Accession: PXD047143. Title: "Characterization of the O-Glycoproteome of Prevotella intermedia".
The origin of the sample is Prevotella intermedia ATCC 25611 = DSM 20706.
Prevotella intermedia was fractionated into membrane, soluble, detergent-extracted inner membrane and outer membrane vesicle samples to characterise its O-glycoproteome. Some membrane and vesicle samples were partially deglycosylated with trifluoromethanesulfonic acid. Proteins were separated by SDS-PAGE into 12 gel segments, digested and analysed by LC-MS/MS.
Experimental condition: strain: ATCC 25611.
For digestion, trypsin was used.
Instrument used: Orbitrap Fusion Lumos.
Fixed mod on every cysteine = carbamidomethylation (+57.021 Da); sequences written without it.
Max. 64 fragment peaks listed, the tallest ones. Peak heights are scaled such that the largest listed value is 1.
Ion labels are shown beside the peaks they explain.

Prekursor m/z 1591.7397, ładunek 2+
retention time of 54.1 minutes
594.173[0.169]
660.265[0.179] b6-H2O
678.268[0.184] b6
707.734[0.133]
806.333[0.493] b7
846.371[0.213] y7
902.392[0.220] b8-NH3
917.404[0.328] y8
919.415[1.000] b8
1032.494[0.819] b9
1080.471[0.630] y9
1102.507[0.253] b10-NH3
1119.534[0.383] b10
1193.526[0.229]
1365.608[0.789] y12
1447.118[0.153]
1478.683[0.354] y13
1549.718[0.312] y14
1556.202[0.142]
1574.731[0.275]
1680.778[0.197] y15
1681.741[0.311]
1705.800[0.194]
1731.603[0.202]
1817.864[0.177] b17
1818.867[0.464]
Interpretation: [Delta:H(2)C(2)]-FSTSNDQIISPASQMALGDIYANNNQNDK, probability 0.40
Neutral mass: 3181.465 Da